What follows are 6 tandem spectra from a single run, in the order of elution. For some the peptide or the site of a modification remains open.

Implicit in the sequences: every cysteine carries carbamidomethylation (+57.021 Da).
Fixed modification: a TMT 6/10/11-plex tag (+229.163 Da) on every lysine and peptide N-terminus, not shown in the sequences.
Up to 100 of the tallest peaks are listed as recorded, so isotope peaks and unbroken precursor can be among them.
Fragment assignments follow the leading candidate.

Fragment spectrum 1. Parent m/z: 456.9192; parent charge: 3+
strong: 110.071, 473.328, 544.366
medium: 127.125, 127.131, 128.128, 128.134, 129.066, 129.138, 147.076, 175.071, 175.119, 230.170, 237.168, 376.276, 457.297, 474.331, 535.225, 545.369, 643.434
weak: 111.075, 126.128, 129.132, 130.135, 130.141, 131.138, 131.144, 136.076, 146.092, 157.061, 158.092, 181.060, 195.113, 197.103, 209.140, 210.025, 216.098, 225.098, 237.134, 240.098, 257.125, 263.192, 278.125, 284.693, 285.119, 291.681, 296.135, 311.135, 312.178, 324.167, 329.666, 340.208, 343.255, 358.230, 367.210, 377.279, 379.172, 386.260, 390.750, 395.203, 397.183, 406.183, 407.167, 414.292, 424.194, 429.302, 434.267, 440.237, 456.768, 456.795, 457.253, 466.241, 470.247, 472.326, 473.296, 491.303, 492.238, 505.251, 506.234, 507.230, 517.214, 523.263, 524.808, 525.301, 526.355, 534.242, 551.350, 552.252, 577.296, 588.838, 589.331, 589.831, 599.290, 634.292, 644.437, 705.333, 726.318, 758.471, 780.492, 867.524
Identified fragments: no ion series assigned
Best candidate: no confident match

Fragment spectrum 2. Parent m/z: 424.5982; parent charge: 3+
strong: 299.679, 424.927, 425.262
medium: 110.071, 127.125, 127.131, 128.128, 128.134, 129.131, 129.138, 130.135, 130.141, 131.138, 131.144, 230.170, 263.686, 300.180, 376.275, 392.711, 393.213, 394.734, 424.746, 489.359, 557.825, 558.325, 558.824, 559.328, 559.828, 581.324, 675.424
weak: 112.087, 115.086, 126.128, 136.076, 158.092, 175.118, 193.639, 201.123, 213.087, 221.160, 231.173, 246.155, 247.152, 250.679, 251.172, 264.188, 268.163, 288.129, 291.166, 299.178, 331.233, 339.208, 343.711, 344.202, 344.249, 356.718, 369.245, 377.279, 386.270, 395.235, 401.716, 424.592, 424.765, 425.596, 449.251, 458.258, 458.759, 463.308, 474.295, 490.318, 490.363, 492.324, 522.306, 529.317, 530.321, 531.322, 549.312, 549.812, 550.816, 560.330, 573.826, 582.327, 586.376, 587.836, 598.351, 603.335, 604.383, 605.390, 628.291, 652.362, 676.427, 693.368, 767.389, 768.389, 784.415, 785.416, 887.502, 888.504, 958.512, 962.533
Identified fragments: no ion series assigned
Best candidate: no reliable match

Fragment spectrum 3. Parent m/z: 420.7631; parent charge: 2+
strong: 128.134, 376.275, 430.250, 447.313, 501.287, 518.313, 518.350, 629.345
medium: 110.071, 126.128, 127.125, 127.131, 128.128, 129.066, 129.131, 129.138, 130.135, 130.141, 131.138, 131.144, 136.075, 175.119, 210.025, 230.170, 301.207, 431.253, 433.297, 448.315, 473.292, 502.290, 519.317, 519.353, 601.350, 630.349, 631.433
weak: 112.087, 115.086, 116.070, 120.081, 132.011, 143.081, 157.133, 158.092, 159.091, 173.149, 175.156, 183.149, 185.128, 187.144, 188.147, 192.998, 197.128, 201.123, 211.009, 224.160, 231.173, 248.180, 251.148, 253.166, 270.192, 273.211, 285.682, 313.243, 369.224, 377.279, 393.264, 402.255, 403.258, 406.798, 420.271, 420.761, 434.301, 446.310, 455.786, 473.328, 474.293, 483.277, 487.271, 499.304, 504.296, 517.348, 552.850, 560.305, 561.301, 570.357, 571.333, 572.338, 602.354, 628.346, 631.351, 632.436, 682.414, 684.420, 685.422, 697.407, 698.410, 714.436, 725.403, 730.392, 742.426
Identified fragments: no ion series assigned
Best candidate: no peptide assigned

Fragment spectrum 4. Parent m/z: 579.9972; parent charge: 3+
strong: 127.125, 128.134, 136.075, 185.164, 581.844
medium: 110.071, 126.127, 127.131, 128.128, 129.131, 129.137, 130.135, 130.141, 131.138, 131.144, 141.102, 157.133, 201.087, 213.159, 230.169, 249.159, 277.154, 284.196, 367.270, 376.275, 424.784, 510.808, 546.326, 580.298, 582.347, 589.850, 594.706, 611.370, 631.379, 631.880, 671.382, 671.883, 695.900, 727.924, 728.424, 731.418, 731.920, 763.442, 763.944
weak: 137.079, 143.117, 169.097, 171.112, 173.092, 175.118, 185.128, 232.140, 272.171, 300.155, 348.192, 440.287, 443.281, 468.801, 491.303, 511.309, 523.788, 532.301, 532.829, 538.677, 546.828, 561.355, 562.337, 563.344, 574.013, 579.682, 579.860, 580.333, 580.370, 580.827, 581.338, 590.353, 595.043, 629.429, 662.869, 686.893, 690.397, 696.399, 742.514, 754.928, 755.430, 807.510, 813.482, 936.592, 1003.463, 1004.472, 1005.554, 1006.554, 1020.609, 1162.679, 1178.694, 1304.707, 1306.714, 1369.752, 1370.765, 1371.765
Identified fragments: no ion series assigned
Best candidate: no reliable match

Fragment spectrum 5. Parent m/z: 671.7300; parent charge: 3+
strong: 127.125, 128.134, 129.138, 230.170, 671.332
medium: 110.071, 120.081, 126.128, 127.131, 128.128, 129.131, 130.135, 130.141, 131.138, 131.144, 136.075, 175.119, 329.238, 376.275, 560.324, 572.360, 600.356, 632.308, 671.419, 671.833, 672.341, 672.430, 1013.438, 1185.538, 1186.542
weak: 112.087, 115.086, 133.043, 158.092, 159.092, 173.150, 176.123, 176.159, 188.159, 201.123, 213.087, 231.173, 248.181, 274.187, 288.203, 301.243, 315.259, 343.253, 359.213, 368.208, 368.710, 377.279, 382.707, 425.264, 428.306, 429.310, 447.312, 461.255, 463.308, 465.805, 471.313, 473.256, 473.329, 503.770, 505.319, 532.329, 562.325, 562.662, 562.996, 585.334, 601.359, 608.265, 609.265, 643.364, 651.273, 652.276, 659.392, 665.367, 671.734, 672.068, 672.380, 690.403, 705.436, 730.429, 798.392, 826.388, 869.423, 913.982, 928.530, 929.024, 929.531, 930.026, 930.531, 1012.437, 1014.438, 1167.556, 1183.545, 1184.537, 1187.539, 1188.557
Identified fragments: no ion series assigned
Best candidate: no reliable match

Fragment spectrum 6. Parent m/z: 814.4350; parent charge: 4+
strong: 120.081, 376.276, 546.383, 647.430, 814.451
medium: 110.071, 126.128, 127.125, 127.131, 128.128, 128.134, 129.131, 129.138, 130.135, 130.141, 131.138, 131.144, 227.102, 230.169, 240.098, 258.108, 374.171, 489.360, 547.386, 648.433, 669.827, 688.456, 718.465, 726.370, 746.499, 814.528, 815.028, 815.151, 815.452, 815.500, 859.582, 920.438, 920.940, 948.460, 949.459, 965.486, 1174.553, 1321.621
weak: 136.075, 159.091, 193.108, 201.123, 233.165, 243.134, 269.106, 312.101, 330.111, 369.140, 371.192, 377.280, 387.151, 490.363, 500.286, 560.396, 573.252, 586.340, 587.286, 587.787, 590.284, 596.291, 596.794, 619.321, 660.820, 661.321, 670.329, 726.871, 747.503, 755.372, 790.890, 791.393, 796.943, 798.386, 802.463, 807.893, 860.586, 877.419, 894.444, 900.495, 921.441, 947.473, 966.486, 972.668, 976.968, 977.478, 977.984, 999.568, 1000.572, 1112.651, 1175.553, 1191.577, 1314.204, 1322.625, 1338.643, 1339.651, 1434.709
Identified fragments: no ion series assigned
Best candidate: no confident match

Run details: organism=Mus musculus. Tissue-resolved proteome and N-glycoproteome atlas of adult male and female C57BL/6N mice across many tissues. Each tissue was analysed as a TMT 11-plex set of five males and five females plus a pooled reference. Digestion enzyme: trypsin. Tandem mass spectra were obtained on Orbitrap Exploris 240 by means of HCD fragmentation.